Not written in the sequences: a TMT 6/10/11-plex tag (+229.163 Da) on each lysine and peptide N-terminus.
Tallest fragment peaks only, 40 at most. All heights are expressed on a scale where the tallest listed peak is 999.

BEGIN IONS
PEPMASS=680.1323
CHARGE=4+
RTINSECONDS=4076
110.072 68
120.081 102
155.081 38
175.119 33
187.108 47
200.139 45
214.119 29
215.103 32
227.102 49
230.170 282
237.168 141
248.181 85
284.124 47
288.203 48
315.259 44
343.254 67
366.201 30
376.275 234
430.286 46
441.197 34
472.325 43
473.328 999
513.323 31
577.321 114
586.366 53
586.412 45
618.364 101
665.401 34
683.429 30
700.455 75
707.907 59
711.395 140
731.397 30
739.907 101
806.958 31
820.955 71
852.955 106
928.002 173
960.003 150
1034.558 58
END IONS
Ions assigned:
- 120.081: F immonium
- 155.081: PG internal
- 187.108: VD-CO internal
- 214.119: VN internal
- 215.103: VD internal
- 227.102: PE internal
- 230.170: tag ion
- 237.168: y2++
- 284.124: EGP internal
- 315.259: a1+
- 343.254: b1+
- 376.275: y1+
- 430.286: b2+
- 441.197: PEVD internal
- 473.328: y2+
- 513.323: b3-CH4SO+
- 577.321: b3+
- 586.412: y3+
- 618.364: b7++
- 683.429: y4-NH3+
- 700.455: y4+
- 711.395: b9++
- 731.397: b5+
- 739.907: b10++
- 852.955: b12++
- 960.003: b14++
Leading candidate: ISM(ox)PGFKGEGPEVDVNLPK [0.99]
Modified residues: oxidation on M3
Formula: C114[13C]12H204N25[15N]3O35S
Monoisotopic mass: 2716.5078 Da
Error: -2.8 ppm
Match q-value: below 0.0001
Protein: AHNAK nucleoprotein (AHNAK, A0A3Q2HJF2)
Taxon: Equus caballus
Neutral mass: 2716.500 Da
Stretches of unproven order: P4-G5, F6-K7, G8-E9, P11-E12, V13-D14

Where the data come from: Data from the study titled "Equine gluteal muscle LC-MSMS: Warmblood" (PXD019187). The sample comes from Equus caballus. Conditions of this sample: strain: Warmblood; material: gluteus medius muscle; mixed groups: myofibrillar myopathy and control horses in one TMT10 set; extract: RIPA buffer protein extract, tryptic peptides. Protein digestion was performed with trypsin. Instrument: Q Exactive HF.